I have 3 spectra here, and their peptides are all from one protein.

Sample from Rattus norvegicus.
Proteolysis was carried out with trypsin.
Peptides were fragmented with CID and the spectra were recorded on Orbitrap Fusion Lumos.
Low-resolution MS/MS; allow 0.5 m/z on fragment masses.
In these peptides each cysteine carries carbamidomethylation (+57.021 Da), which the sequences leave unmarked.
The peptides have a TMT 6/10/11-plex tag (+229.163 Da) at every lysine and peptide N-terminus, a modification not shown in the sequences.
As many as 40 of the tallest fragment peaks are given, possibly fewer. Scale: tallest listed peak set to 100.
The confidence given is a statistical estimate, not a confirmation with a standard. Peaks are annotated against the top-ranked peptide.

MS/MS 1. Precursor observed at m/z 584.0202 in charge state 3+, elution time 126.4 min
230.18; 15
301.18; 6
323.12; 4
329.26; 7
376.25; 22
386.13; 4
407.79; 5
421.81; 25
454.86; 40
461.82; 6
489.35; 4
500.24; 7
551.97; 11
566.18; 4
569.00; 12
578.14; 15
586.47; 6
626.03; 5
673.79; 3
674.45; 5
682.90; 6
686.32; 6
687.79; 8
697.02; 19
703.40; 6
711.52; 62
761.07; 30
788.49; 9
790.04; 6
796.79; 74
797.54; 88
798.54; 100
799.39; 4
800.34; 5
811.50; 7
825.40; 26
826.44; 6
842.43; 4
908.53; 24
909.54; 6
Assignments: {"376.25": "y1+ +K", "489.35": "y2+ +I", "586.47": "y3+ +P", "811.50": "y5+ +PQ", "908.53": "y6+ +P", "454.86": "y6++", "626.03": "y8++ +WR", "682.90": "y9++ +N", "711.52": "y10++ +G", "329.26": "b1+ +V", "386.13": "b2+ +G", "500.24": "b3+ +N", "686.32": "b4+ +W", "842.43": "b5+ +R", "421.81": "b5++", "687.79": "b10++", "825.40": "b5-NH3+", "301.18": "a1+", "578.14": "p-H2O+++", "826.44": "b5-NH3+ iso1", "909.54": "y6+ iso1"}
Suggested sequence: VGNWRPPQPIK
How sure: 99%
Also possible: nothing close

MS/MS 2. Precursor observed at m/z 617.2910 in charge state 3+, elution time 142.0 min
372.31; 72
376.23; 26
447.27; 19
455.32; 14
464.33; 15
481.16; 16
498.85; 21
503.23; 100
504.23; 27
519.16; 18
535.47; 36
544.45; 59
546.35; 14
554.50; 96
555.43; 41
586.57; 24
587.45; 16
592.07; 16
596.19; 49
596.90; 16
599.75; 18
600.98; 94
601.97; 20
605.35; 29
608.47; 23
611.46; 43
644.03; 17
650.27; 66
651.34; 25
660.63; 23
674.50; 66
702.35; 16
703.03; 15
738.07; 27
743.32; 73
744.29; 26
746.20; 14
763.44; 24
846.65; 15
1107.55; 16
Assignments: {"503.23": "y4+", "650.27": "y5+ +F", "763.44": "y6+ +L", "1107.55": "y9+ +PSC", "554.50": "y9++", "481.16": "b2+ +NH", "743.32": "b4+ +FD", "372.31": "b4++", "464.33": "b6++ +PS", "544.45": "b7++ +C", "600.98": "b8++ +L", "674.50": "b9++ +F", "455.32": "b6-H2O++", "535.47": "b7-H2O++", "611.46": "p-H2O+++", "504.23": "y4+ iso1", "651.34": "y5+ iso1", "744.29": "b4+ iso1"}
Suggested sequence: NHFDPSCLFPACR
How sure: 99%
Also possible: nothing close

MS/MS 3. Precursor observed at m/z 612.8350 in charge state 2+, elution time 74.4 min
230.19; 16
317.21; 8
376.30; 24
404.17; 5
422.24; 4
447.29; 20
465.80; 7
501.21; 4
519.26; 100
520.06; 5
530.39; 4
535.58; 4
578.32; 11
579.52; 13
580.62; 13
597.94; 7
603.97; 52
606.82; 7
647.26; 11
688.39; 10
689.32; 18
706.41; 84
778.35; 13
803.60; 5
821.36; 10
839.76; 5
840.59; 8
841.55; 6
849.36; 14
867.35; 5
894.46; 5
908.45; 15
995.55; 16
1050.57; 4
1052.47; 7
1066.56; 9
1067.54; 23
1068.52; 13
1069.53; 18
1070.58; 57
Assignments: {"376.30": "y1+ +K", "447.29": "y2+ +A", "578.32": "y3+ +M", "706.41": "y4+ +Q", "821.36": "y5+ +D", "908.45": "y6+ +S", "317.21": "b1+ +S", "404.17": "b2+ +S", "519.26": "b3+ +D", "647.26": "b4+ +Q", "778.35": "b5+ +M", "849.36": "b6+ +A", "688.39": "y4-H2O+", "689.32": "y4-NH3+", "501.21": "b3-H2O+", "603.97": "p-H2O++", "520.06": "b3+ iso1"}
Suggested sequence: SSDQMAK
How sure: 99%
Also possible: nothing close

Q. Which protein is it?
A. Carbonic anhydrase 3 (Ca3, P14141).

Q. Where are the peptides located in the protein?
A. NHFDPSCLFPACR (176-188), SSDQMAK (218-224), VGNWRPPQPIK (241-251).

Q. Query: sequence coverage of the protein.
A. Of the 260 residues in the protein, the peptides cover 31, or 12%.